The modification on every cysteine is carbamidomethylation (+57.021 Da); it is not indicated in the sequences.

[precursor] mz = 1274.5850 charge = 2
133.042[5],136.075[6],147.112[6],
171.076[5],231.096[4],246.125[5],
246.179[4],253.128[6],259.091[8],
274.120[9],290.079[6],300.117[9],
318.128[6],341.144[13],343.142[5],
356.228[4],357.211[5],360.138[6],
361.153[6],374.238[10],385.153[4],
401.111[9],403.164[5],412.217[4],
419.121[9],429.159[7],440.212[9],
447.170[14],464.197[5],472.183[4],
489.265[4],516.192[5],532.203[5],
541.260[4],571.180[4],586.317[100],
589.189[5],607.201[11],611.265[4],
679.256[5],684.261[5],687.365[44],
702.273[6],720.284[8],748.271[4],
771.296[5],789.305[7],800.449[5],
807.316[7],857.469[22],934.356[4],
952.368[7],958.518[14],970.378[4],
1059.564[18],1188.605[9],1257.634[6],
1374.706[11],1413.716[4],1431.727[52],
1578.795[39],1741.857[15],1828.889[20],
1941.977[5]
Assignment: STEECLSYFGVSETTGLTPDQVK
How sure: 0.99
Runners-up: none found
Modifications: only the fixed ones; Formula: C109H170N26O42S; Error: -5.2 ppm; Bonds covered: 19 of 22; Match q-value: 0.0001; From protein: Sarcoplasmic/endoplasmic reticulum calcium ATPase 1 (Atp2a1, Q8R429); Location: 8-30; Protein's organism: Mus musculus; Order not fixed by the main ion series: S1-E3, V11-S12
Marked peaks:
133.04  immonium C(cam)
136.08  immonium Y
147.11  y1
171.08  b2-H2O
231.10  int(TE)
246.13  int(CL-CO)
246.18  y2
259.09  int(EE)
274.12  int(CL)
290.08  int(EC)
300.12  b3-H2O
318.13  b3
341.14  int(PDQ)
343.14  int(CLS-H2O)
356.23  y3-H2O
357.21  y3-NH3
360.14  int(TEE)
361.15  int(CLS)
374.24  y3
385.15  int(ECL-H2O)
401.11  int(EEC-H2O)
403.16  int(ECL)
419.12  int(EEC)
429.16  b4-H2O
440.21  int(PDQV)
447.17  b4
489.27  y4
532.20  int(EECL)
586.32  y5
589.19  b5-H2O
607.20  b5
687.37  y6
702.27  b6-H2O
720.28  b6
789.31  b7-H2O
800.45  y7
807.32  b7
857.47  y8
952.37  b8-H2O
958.52  y9
970.38  b8
1059.56  y10
1188.61  y11
1257.63  y12-H2O
1374.71  y13
1413.72  y14-H2O
1431.73  y14
1578.80  y15
1741.86  y16
1828.89  y17
1941.98  y18

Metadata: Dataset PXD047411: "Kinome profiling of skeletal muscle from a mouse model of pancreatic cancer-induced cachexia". Species of origin: Mus musculus. Sample details: strain: C57BL/6J; material: quadriceps muscle; extract: multiplexed kinase inhibitor bead enrichment. Digest: trypsin. Instrument: Q Exactive HF, HCD.